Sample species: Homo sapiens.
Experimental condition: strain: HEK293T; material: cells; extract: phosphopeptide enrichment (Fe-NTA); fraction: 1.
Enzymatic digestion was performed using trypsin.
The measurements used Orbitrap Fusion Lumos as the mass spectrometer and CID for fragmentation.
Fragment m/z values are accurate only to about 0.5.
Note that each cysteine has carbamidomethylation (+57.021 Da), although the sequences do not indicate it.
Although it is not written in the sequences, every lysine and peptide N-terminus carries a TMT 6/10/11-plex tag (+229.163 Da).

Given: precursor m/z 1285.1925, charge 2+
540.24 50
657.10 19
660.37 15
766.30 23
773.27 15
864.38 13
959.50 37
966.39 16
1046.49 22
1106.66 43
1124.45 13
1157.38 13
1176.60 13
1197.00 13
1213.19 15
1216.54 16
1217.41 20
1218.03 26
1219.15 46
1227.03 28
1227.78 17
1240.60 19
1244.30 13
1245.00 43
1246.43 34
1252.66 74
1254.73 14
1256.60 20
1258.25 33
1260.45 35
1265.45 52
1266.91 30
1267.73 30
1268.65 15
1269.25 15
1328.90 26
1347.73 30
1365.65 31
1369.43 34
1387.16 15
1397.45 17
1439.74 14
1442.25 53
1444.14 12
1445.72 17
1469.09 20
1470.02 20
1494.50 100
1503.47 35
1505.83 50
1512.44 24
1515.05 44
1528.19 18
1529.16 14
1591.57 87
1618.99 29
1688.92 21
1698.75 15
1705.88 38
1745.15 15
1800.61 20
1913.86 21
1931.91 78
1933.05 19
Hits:
#1 QLS[Phospho]PESLGTLQFGELNLGK (confidence 99%)
Mods: phosphorylation on S3 | Elemental formula: C106[13C]8H188N25[15N]2O37P | Theoretical neutral mass: 2568.3606 Da | Share of listed intensity explained: 31% | Bond coverage: 7 of 18 | Measured neutral mass: 2568.370 Da | Stretches of unproven order: Q1-S3, P4-E5, G8-T9, L10-F12, G13-L15, N16-K19
Ions assigned: {"540.24": "b3-H3PO4", "660.37": "y4", "766.30": "b5-H3PO4", "864.38": "b5", "959.50": "y7", "966.39": "y16(2+) or b7-H3PO4", "1046.49": "b7-H2O", "1106.66": "y8 or y18(2+)", "1124.45": "b9-H3PO4", "1347.73": "y10", "1365.65": "b11-H3PO4", "1445.72": "b11-H2O", "1505.83": "y12", "1618.99": "y13", "1688.92": "y14-NH3", "1698.75": "b14-H3PO4", "1705.88": "y14", "1931.91": "y16", "1933.05": "y16 iso1"}